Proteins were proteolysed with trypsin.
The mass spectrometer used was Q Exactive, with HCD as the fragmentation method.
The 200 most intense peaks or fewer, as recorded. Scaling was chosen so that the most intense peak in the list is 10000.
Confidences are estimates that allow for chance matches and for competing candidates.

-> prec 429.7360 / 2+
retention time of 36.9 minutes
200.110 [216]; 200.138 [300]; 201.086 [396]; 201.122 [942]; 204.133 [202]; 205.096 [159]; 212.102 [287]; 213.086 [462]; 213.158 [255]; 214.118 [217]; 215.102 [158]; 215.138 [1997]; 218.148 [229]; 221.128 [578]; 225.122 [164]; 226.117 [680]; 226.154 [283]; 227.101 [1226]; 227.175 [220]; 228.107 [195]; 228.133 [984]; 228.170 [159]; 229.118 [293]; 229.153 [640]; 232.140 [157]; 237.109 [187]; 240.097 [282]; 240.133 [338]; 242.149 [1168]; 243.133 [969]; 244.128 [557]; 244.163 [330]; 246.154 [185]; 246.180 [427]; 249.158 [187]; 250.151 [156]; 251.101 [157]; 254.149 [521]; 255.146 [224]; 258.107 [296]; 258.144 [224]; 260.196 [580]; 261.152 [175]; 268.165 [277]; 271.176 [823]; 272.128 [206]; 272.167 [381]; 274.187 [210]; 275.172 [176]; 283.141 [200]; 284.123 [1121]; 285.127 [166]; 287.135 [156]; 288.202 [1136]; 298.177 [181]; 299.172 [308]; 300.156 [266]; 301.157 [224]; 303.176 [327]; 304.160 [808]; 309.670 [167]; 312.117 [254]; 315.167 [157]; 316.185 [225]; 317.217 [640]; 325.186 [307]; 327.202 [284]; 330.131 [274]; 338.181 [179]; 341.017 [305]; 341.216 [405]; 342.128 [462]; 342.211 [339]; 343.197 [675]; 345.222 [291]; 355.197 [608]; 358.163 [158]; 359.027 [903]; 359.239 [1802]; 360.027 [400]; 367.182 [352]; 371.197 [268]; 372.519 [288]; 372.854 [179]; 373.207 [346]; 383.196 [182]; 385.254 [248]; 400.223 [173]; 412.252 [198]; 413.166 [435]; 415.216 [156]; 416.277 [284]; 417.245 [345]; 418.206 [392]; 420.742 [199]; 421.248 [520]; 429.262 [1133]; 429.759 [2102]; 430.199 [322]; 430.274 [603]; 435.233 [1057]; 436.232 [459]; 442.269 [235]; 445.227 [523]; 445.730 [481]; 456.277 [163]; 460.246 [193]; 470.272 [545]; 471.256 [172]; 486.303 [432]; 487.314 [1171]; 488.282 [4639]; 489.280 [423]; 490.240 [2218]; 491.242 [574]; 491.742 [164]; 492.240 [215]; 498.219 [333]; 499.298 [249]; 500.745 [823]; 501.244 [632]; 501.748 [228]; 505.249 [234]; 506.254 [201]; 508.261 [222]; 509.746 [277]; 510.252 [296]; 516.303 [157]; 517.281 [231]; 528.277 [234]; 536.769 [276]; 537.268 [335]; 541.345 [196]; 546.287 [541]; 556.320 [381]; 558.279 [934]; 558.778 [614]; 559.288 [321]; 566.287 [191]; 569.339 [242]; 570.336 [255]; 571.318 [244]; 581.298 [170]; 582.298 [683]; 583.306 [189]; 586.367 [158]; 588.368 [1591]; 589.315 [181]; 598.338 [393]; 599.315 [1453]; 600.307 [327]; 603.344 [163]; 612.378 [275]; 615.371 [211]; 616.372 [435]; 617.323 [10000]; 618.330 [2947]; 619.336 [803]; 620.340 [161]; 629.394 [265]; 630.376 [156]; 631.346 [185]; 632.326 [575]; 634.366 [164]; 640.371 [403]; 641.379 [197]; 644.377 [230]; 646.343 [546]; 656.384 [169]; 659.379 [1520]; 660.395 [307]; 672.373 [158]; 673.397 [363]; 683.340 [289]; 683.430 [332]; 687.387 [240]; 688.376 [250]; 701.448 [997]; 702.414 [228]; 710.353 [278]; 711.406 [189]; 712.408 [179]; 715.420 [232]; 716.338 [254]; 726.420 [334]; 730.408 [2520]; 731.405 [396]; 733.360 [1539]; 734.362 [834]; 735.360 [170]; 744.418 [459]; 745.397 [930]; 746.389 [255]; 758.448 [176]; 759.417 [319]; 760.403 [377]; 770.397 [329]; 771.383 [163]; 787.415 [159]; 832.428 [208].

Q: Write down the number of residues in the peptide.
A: 7 residues in total.

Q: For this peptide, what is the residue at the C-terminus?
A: R, arginine.

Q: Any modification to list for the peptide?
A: Negative.

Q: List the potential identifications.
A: QLEEALR (85%)

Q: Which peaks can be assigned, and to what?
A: 225.122 = b2-NH3, 242.149 = b2, 271.176 = y2-NH3, 288.202 = y2, 312.117 = EEA-H2O internal, 330.131 = EEA internal, 342.211 = y3-NH3, 343.197 = a3, 359.239 = y3, 470.272 = y4-H2O, 471.256 = y4-NH3, 488.282 = y4, 599.315 = y5-H2O, 617.323 = y5, 618.330 = y5 isotope, 619.336 = y5 2nd isotope, 620.340 = y5 3rd isotope, 730.408 = y6, 731.405 = y6 isotope

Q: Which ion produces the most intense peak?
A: The ion y5 accounts for m/z 617.323: the last 5 residues (EEALR), charge 1+.